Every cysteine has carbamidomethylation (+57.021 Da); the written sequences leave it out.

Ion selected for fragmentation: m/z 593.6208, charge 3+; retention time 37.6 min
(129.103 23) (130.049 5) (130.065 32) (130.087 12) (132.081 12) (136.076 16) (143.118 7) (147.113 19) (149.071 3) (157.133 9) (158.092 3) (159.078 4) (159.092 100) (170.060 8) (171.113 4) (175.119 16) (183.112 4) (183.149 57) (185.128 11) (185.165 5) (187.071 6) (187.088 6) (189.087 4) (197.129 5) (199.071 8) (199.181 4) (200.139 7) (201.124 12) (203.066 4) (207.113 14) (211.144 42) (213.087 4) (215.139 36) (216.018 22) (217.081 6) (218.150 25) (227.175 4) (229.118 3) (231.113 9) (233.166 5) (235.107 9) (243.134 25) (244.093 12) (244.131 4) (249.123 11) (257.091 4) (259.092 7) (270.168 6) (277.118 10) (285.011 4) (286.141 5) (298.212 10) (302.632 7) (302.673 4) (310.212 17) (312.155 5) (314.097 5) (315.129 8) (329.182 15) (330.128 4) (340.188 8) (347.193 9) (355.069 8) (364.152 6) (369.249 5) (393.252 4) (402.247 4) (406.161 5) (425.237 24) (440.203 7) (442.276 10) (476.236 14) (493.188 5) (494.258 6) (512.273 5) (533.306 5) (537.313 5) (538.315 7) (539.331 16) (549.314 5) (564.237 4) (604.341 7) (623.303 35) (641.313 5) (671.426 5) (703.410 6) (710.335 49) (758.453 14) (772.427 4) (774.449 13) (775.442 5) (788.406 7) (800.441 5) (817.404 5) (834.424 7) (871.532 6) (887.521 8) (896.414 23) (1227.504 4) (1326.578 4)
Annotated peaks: 129.103 y1-H2O, 130.087 y1-NH3, 147.113 y1, 159.092 W immonium, 200.139 y2-H2O, 201.124 y2-NH3, 215.139 a2, 218.150 y2, 243.134 b2, 310.212 internal PIV, 312.155 y5^2+, 329.182 y3-H2O, 330.128 internal EEA, 340.188 b3, 347.193 y3, 364.152 internal SFE, 406.161 internal FEE, 425.237 internal PIVD, 476.236 y4, 512.273 internal PIVDS, 623.303 y5, 641.313 internal PIVDSE, 710.335 y6, 896.414 y7, 1326.578 y11
Putative peptide: IEPIVDSEWSFEEAK (0.99)
Chemical formula: C81H119N17O28
Precursor mass error: -0.3 ppm
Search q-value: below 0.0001
Protein match: Synaptic vesicle membrane protein VAT 1 (EmuJ_000935200, A0A068YH49)
Precursor neutral mass: 1777.841 Da
Stretches of unproven order: I1-E2, V5-E8

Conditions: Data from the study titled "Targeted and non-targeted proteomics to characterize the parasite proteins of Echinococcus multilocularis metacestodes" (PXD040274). Sample species: Echinococcus multilocularis. Sample conditions: material: metacestode vesicle tissue; method: nanoLC C18, Q Exactive, data-dependent label-free. Cleaved with trypsin. Method used for fragmentation: HCD.